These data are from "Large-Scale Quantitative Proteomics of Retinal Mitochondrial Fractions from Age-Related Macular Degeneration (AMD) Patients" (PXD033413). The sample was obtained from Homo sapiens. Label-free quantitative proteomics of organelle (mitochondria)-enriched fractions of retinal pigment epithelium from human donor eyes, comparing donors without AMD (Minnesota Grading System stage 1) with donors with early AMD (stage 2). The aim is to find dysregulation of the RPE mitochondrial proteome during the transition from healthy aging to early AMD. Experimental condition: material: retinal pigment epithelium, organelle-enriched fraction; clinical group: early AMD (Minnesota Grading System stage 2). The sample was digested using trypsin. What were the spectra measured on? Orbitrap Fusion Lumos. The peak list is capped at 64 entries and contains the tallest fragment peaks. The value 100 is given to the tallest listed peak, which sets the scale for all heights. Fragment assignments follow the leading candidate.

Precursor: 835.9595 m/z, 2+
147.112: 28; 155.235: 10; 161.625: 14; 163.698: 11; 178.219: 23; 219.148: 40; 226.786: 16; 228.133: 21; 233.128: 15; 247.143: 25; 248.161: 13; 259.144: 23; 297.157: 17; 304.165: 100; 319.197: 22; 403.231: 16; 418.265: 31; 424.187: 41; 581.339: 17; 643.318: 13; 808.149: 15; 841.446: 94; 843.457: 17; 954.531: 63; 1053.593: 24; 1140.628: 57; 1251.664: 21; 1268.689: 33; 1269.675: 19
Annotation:
- y1, 147.112
- y2, 248.161
- y3, 319.197
- y4, 418.265
- y7, 841.446
- y8, 954.531
- y9, 1053.593
- y10, 1140.628
- y11, 1268.689
- b3, 304.165
- b4, 403.231
- y11-NH3, 1251.664
- VF-CO internal, 219.148
- VQ internal, 228.133
- VF internal, 247.143
- P(ox)YF internal, 424.187
Sequence: GVFVQSVLP(ox)YFVATK 0.65 or anything else 0.35